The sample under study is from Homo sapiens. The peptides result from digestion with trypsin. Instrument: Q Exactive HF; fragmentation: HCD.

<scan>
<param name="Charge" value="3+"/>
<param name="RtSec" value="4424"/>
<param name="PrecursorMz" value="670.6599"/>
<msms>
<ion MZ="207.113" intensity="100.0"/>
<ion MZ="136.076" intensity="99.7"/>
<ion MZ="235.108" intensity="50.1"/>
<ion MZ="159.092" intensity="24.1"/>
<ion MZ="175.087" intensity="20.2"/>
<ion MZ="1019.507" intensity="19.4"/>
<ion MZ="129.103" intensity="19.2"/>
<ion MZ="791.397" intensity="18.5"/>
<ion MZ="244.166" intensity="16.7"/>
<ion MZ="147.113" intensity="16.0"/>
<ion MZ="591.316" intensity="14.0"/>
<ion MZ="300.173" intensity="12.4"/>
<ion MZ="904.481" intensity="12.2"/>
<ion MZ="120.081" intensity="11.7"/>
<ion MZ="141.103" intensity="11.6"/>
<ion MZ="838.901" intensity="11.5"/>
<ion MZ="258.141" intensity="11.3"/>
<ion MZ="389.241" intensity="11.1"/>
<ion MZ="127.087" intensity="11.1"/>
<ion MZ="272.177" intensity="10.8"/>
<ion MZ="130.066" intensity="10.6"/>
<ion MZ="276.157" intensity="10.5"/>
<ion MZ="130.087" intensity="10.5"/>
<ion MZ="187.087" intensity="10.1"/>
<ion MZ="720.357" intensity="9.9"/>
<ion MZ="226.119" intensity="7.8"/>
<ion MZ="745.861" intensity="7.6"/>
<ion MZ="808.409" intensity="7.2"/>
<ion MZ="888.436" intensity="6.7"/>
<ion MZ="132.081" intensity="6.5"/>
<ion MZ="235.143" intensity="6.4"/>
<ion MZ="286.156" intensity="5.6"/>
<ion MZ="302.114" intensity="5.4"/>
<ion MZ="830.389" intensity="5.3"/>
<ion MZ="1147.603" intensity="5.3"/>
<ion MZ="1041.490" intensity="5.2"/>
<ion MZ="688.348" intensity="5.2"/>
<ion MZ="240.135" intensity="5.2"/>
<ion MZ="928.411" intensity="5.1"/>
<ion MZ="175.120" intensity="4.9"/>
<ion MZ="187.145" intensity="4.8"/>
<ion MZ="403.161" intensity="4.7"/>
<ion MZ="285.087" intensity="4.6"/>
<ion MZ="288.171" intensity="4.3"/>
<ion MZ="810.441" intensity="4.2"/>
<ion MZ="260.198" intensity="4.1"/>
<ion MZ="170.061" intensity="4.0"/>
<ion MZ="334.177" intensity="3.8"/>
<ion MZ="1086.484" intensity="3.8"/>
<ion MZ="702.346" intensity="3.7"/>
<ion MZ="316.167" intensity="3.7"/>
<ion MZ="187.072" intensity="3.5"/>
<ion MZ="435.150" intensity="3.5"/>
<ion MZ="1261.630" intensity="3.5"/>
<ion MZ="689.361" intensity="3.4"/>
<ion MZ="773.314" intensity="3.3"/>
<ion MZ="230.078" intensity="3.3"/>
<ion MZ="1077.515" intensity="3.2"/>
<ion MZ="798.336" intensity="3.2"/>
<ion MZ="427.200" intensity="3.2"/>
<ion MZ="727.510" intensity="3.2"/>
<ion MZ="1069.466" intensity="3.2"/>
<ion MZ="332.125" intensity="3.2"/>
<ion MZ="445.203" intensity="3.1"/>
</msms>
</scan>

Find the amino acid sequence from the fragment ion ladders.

Precursor neutral mass is 2008.958 Da (m/z 670.6599, charge state 3+).

The y ions, taken from the C-terminus, build up from water plus a proton (19.018):
y1 147.113: +128.095 = K
y2 276.157: +129.044 = E
y3 389.241: +113.084 = L/I
y ion 591.316: +202.075 = a mass that would fit A + M, or C + V, or D + S
y ion 720.357: +129.041 = E
y ion 791.397: +71.040 = A
y ion 904.481: +113.084 = L/I
y ion 1019.507: +115.026 = D
y ion 1147.603: +128.096 = K
The gap from the last y ion to the whole peptide (MH+) is 862.36, which corresponds to an unresolved gap

For the b series, read from the N-terminus and start from a proton (1.007):
b2 235.108: +234.101 = a mass that would fit A + Y, or F + S, or H + P
b3 334.177: +99.069 = V

Given the precursor mass, the b ion at 334.177 and the y ion at 1147.603 break bonds that are 529.19 apart: an unresolved gap

Result: <gap 234.101>V<gap 529.19>KDLAE<gap 202.075>LEK, incomplete where a mass is shown. L is written for L/I.

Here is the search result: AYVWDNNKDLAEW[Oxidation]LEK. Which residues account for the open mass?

AY weighs 234.100, for the gap of 234.101.
WDNN weighs 529.192, for the gap of 529.19.
W[Oxidation] weighs 202.074, for the gap of 202.075.
The whole peptide comes to 2008.953 Da, against 2008.958 measured.

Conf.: good
Peak labels: 147.113 [y(1)], 276.157 [y(2)], 389.241 [y(3)], 591.316 [y(4)], 720.357 [y(5)], 791.397 [y(6)], 904.481 [y(7)], 1019.507 [y(8)], 1147.603 [y(9)], 688.348 [y(11)^2], 745.861 [y(12)^2], 838.901 [y(13)^2], 888.436 [y(14)^2], 235.108 [b(2)], 334.177 [b(3)], 129.103 [y(1)-H2O], 130.087 [y(1)-NH3], 702.346 [y(5)-H2O], 830.389 [y(13)-NH3^2], 316.167 [b(3)-H2O], 207.113 [a(2)], 230.078 [internal DN], 286.156 [internal VW], 302.114 [internal WD], 332.125 [internal EW[Oxidation]], 403.161 [internal AEW[Oxidation]], 136.076 [imm(Y)], 159.092 [imm(W)]